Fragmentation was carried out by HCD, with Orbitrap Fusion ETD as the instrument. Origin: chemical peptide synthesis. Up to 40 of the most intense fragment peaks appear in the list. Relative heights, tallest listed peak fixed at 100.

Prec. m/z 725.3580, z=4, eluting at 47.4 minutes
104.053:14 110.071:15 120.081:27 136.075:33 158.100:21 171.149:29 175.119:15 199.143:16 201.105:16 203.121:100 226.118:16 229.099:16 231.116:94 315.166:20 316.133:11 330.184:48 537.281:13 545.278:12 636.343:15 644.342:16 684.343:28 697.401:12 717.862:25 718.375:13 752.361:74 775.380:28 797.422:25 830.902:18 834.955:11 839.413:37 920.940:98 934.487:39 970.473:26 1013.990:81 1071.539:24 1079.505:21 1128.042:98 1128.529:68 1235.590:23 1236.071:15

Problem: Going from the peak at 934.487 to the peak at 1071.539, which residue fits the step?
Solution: Between the peaks lies a gap of 137.052, matching histidine (H), for which the residue mass is 137.059.

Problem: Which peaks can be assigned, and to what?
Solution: a2 203.121, y18^2 1128.042, y14^2 920.940, b2 231.116, y16^2 1013.990, y18^3 752.361, y18^2 iso1 1128.529, b3 330.184, y7 934.487, y13^2 839.413, imm(Y) 136.075, internal VV-CO 171.149, y12^2 775.380, y5 684.343, imm(F) 120.081, y15^2 970.473, y11^2 717.862, y6 797.422, y8 1071.539, y21^2 1235.590, y17^2 1079.505, internal VSGA 315.166, y13-NH3^2 830.902, internal PM-CO 201.105, internal VV 199.143, internal GAP 226.118, b7 644.342, internal PM 229.099, y1 175.119, imm(H) 110.071, y10^2 636.343, imm(M) 104.053, y11^2 iso1 718.375, internal PMS 316.133

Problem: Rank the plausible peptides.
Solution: MVVVSGAPMSVYQDYSLHHISQFFR (99%)

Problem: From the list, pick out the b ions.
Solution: b2, b3 and b7.